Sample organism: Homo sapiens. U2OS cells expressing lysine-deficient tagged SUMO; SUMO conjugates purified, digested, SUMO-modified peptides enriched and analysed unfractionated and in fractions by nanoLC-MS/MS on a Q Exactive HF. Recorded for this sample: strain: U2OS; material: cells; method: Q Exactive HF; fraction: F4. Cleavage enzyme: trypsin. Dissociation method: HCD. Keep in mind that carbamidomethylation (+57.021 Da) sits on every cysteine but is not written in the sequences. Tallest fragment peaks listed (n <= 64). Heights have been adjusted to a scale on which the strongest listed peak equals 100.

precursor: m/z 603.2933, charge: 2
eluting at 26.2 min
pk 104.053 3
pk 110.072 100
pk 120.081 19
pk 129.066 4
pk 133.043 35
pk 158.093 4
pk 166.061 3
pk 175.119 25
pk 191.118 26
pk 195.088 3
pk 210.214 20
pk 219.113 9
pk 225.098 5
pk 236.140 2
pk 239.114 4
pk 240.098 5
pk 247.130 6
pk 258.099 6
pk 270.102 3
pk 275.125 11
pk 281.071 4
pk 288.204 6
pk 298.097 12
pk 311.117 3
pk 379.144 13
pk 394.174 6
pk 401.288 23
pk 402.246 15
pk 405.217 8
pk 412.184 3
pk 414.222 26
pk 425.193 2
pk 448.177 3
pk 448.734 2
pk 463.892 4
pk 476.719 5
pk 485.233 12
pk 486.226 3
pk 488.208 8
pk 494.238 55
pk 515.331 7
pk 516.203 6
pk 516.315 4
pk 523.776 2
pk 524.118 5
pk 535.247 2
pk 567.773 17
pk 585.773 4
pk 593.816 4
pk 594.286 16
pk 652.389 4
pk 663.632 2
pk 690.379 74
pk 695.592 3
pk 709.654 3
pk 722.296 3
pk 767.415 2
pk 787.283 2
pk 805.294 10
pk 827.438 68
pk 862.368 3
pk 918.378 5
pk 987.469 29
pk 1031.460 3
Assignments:
ion	m/z
imm H	110.072
y6	690.379
y7	827.438
y8++	494.238
imm C(cam)	133.043
y8	987.469
a2	191.118
y7++	414.222
y1	175.119
y3	401.288
imm F	120.081
y9++	567.773
parent-H2O++	594.286
b3	379.144
internal CH	298.097
y8-H2O++	485.233
b7	805.294
b2	219.113
a4	488.208
y7-H2O++	405.217
b4	516.203
y2	288.204
internal HS	225.098
b8	918.378
y4	516.315
y1-NH3	158.093
b9	1031.460
internal CH-CO	270.102
b7-H2O	787.283
Suggested sequence: AFCHSSDLIR
Assignment confidence: 99%
Other contenders: none in contention
PTMs: only the fixed ones; Theoretical neutral mass: 1204.5659 Da; Precursor mass error: +5.1 ppm; Share of listed intensity explained: 80%; Bonds covered: 8 of 9; Species: Homo sapiens; Residues the ladder does not order: none